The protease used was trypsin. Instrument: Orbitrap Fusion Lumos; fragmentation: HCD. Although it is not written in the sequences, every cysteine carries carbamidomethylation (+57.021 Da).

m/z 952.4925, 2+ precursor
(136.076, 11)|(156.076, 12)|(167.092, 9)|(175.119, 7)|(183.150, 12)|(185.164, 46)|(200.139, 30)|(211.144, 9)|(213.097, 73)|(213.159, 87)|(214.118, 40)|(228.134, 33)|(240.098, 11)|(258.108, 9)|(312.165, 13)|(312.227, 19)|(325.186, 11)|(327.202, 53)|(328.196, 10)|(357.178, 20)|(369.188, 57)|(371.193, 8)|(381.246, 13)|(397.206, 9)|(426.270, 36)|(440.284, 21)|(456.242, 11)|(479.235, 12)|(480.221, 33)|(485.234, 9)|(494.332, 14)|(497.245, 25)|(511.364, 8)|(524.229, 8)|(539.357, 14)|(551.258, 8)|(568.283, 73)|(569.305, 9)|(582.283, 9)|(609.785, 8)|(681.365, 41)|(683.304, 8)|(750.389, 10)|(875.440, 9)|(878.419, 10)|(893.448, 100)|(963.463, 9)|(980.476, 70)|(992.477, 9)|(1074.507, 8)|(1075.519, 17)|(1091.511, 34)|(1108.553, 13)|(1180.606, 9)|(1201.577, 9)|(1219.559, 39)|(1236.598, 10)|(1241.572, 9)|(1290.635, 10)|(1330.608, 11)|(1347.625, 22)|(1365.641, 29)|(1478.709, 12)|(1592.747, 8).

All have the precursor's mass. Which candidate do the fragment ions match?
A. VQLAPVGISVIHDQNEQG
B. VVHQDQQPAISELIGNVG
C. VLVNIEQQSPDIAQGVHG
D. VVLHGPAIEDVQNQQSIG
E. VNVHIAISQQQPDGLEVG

Final answer: C, VLVNIEQQSPDIAQGVHG.

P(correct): 99%
Assignments:
- 185.164: a2
- 200.139: internal NI-CO
- 213.097: y2
- 213.159: b2
- 214.118: internal VN
- 228.134: internal NI
- 240.098: internal EQ-H2O
- 258.108: internal EQ
- 312.165: y3
- 312.227: b3
- 327.202: internal LVN
- 357.178: internal NIE
- 369.188: y4
- 371.193: internal IEQ
- 397.206: internal PDIA
- 426.270: b4
- 440.284: internal LVNI
- 456.242: internal VNIE
- 480.221: y5-NH3
- 485.234: internal NIEQ
- 497.245: y5
- 539.357: b5
- 551.258: y6-NH3
- 568.283: y6
- 582.283: internal PDIAQG
- 681.365: y7
- 875.440: y9-H2O
- 893.448: y9
- 963.463: y10-NH3
- 980.476: y10
- 1091.511: y11-NH3
- 1219.559: y12-NH3
- 1236.598: y12
- 1347.625: y13-H2O
- 1365.641: y13
- 1478.709: y14
- 1592.747: y15